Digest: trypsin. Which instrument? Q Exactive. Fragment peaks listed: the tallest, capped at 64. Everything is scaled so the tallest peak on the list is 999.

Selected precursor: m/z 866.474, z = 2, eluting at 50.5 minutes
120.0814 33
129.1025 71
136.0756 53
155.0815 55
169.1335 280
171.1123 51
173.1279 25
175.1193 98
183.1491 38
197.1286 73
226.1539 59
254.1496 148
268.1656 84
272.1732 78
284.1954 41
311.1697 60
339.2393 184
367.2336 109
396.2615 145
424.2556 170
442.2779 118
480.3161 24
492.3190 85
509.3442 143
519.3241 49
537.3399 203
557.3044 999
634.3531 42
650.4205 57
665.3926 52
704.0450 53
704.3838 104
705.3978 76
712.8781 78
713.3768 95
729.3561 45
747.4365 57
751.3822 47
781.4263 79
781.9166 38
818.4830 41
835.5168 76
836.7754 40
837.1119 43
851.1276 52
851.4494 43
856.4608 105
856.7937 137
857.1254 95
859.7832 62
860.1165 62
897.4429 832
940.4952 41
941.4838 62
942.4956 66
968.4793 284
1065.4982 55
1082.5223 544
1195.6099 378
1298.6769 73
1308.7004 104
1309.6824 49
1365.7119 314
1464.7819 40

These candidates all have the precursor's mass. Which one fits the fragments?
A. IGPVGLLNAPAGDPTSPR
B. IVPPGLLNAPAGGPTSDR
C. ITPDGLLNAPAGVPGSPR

Candidate A, IGPVGLLNAPAGDPTSPR. Tally of matched b and y ions: 18 for A, 1 for B and 2 for C.

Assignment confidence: 99%
Annotated peaks: 155.0815 is internal GP, 169.1335 is internal PV-CO, 171.1123 is b2, 175.1193 is y1, 197.1286 is internal PV, 254.1496 is internal GPV, 268.1656 is b3, 272.1732 is y2, 284.1954 is internal GLL, 311.1697 is internal GPVG, 339.2393 is a4, 367.2336 is b4, 396.2615 is a5, 424.2556 is b5, 480.3161 is internal PVGLL, 509.3442 is a6, 519.3241 is b6-H2O, 537.3399 is b6, 557.3044 is y5, 650.4205 is b7, 729.3561 is y7, 747.4365 is b8-NH3, 781.4263 is y16²⁺, 818.4830 is b9-NH3, 897.4429 is y9, 968.4793 is y10, 1065.4982 is y11-NH3, 1082.5223 is y11, 1195.6099 is y12, 1308.7004 is y13, 1365.7119 is y14, 1464.7819 is y15